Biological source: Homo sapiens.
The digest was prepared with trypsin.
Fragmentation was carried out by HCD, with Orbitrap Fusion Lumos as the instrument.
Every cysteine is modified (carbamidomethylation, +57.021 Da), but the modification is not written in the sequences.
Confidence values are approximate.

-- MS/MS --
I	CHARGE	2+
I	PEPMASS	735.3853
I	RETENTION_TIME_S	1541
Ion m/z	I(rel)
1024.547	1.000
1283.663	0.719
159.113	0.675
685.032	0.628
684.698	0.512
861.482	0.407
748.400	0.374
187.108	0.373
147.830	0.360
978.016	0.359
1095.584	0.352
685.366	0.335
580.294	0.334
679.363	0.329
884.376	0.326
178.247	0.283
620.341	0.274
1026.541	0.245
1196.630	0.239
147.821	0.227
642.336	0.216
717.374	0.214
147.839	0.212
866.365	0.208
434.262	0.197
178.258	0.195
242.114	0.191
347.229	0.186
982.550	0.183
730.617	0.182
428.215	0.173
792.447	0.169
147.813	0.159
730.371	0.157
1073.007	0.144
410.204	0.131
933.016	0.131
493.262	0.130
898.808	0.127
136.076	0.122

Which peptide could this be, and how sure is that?
SVSTAYLQICSLK (confidence 0.99)

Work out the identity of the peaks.
y3 at 347.229 | y5 at 620.341 | y6 at 748.400 | y7 at 861.482 | y8 at 1024.547 | y9 at 1095.584 | y10 at 1196.630 | y11 at 1283.663 | y11++ at 642.336 | b2 at 187.108 | b5-H2O at 428.215 | a2 at 159.113 | immonium Y at 136.076

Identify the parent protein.
Immunoglobulin heavy variable 7-4-1 (IGHV7-4-1, A0A0J9YVY3), residues 94 to 106.

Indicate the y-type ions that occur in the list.
y3, y5, y6, y7, y8, y9, y10 and y11.

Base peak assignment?
That's y8 at m/z 1024.547, in other words the last 8 residues (YLQICSLK), charge 1+.